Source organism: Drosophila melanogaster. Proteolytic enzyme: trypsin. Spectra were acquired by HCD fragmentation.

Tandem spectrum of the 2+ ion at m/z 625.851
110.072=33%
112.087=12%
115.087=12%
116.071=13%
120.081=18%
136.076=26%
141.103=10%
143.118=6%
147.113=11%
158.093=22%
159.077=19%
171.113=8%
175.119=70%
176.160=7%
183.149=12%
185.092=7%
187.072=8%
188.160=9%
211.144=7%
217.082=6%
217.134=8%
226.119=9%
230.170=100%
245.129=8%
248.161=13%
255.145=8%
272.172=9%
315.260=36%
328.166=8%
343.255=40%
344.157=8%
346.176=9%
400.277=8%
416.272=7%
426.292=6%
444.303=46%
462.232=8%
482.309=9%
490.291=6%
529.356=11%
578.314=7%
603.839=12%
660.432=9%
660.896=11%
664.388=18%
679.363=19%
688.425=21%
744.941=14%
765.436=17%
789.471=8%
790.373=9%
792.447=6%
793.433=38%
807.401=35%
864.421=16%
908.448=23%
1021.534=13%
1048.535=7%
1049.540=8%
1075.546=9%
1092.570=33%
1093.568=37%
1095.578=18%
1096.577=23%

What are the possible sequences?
{"(tmt)-ITPFTTGER": "99%"}

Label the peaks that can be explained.
230.170 = intact tag | 175.119 = y1 | 444.303 = b2 | 343.255 = b1 | 315.260 = a1 | 807.401 = y7 | 908.448 = y8 | 158.093 = y1-NH3 | 688.425 = b4 | 120.081 = imm F | 112.087 = imm R-NH3 | 346.176 = int(TPF) | 660.432 = a4 | 790.373 = y7-NH3 | 344.157 = y3-NH3 | 789.471 = b5 | 462.232 = y4 | 328.166 = int(TPF-H2O) | 426.292 = b2-H2O